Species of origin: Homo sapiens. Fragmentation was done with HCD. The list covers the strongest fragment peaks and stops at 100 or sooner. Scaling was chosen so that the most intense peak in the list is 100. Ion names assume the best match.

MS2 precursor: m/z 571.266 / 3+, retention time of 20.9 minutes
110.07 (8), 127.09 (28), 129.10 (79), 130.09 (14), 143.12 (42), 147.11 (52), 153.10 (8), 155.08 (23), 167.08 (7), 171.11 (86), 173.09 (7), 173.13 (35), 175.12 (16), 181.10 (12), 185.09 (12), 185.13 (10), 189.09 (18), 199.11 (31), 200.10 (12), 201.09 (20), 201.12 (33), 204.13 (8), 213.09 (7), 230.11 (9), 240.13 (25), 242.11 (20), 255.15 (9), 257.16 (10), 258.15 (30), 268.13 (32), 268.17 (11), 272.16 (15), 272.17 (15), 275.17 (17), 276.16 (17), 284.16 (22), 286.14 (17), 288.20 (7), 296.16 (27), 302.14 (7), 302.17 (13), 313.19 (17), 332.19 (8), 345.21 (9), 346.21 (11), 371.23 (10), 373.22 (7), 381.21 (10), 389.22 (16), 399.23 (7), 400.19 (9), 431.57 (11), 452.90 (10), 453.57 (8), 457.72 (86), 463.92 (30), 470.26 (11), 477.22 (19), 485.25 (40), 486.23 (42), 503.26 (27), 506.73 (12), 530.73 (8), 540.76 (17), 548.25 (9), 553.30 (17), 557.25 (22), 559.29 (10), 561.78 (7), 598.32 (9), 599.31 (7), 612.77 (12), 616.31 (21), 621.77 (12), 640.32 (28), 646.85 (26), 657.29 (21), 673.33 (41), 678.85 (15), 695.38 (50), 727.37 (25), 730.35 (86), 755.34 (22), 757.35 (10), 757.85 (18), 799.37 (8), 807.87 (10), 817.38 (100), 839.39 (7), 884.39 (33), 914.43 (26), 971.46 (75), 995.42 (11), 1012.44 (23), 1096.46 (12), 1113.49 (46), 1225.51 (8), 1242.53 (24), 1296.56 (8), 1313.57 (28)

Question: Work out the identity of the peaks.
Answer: 171.11 is a2 | 129.10 is y1-H2O | 147.11 is y1 | 1113.49 is y10 | 486.23 is y5-NH3 | 884.39 is y8 | 268.13 is b3-H2O | 199.11 is b2 | 258.15 is a3 | 640.32 is y6 | 1313.57 is y12 | 503.26 is y5 | 1242.53 is y11 | 1012.44 is y9 | 755.34 is y7 | 284.16 is TSL-H2O internal | 557.25 is y10^2 | 657.29 is y12^2 | 757.85 is y14^2 isotope | 275.17 is y2 | 286.14 is b3 | 389.22 is y4 | 272.16 is SLA internal | 130.09 is y1-NH3 | 302.17 is TSL internal | 621.77 is y11^2 | 506.73 is y9^2 | 612.77 is y11-H2O^2 | 181.10 is b2-H2O | 1096.46 is y10-NH3 | 995.42 is y9-NH3 | 470.26 is b5 | 381.21 is b4-H2O | 757.35 is y14^2 | 371.23 is a4 | 257.16 is y2-H2O | 807.87 is y15^2 | 548.25 is y10-H2O^2 | 332.19 is y3 | 1225.51 is y11-NH3 | 110.07 is imm. H | 599.31 is b6 | 399.23 is b4 | 302.14 is AET internal

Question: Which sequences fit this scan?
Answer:
1. PTSLAETQEDHNGGQK, probability 0.99

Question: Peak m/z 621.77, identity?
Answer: At m/z 621.77 the ion is y11^2, which denotes the last 11 residues (ETQEDHNGGQK), charge 2+.

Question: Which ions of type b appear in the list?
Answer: b2, b3, b4, b5 and b6.

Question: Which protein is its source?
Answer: Integrin beta-2 (ITGB2, P05107), residues 81 to 96.